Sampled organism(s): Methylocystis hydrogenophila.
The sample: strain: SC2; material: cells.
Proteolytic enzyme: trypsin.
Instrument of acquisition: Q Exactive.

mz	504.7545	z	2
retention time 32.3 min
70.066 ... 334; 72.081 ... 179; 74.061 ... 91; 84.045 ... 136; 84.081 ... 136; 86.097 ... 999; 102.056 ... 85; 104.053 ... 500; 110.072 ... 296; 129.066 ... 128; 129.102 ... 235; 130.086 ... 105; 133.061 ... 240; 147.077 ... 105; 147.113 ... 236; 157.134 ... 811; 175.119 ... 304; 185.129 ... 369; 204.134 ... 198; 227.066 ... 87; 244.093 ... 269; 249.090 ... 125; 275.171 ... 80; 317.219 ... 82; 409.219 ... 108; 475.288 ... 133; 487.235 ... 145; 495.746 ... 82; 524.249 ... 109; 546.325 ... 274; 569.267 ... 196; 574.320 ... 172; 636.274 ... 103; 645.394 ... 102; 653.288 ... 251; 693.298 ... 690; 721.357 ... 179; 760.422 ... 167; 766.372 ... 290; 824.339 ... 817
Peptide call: M(ox)TDVASAIGK, probability 0.99
Theoretical neutral mass: 1007.4957 Da | Error: -1.3 ppm | Cleavages seen: 7 of 9 | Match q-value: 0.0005 | Order not shown by the fragments: M1-T2, S6-A7
Peak labels:
70.066 ... 334 unassigned; 72.081 ... 179 immonium V; 74.061 ... 91 immonium T; 84.045 ... 136 unassigned; 84.081 ... 136 immonium K-NH3; 86.097 ... 999 immonium L/I; 102.056 ... 85 unassigned; 104.053 ... 500 immonium M; 110.072 ... 296 unassigned; 129.066 ... 128 unassigned; 129.102 ... 235 y(1)-H2O; 130.086 ... 105 y(1)-NH3; 133.061 ... 240 unassigned; 147.077 ... 105 unassigned; 147.113 ... 236 y(1); 157.134 ... 811 unassigned; 175.119 ... 304 unassigned; 185.129 ... 369 unassigned; 204.134 ... 198 y(2); 227.066 ... 87 unassigned; 244.093 ... 269 unassigned; 249.090 ... 125 b(2); 275.171 ... 80 unassigned; 317.219 ... 82 y(3); 409.219 ... 108 unassigned; 475.288 ... 133 y(5); 487.235 ... 145 unassigned; 495.746 ... 82 prec-H2O 2+; 524.249 ... 109 unassigned; 546.325 ... 274 y(6); 569.267 ... 196 unassigned; 574.320 ... 172 unassigned; 636.274 ... 103 unassigned; 645.394 ... 102 y(7); 653.288 ... 251 unassigned; 693.298 ... 690 unassigned; 721.357 ... 179 unassigned; 760.422 ... 167 y(8); 766.372 ... 290 unassigned; 824.339 ... 817 unassigned